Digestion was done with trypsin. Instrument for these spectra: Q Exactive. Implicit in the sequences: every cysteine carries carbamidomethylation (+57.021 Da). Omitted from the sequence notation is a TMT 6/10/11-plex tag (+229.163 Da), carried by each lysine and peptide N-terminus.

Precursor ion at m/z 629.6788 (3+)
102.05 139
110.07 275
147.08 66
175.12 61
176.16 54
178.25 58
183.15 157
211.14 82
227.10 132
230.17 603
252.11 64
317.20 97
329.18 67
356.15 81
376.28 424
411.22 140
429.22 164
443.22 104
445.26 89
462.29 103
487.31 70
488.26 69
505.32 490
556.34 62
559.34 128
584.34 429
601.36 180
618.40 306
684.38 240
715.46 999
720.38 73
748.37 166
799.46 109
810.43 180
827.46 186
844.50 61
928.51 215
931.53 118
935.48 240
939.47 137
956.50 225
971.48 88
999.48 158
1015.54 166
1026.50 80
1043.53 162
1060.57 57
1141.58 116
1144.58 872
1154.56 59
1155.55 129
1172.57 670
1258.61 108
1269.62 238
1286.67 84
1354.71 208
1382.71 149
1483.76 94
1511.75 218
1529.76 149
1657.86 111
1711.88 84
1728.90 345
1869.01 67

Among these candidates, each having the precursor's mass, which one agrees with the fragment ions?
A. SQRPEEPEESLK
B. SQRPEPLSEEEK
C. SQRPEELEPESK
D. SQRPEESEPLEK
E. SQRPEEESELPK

Option D: SQRPEESEPLEK. Counting the matched b and y ions gives 10 for A, 10 for B, 10 for C, 18 for D and 12 for E.

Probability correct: 0.99
Identified fragments:
Imm-E: 102.05
internal PL-28: 183.15
internal PL: 211.14
internal PE: 227.10
tag ion: 230.17
b1: 317.20
internal PEE: 356.15
y1: 376.28
b2: 445.26
y2-18: 487.31
y2: 505.32
b3-17: 584.34
b3: 601.36
y3: 618.40
y4: 715.46
a5: 799.46
b5-17: 810.43
b5: 827.46
y5: 844.50
a6: 928.51
y6: 931.53
b6-17: 939.47
b6: 956.50
a7: 1015.54
b7-17: 1026.50
b7: 1043.53
y7: 1060.57
a8: 1144.58
b8-18: 1154.56
b8-17: 1155.55
b8: 1172.57
b9: 1269.62
y9: 1286.67
a10: 1354.71
b10: 1382.71
a11: 1483.76
b11: 1511.75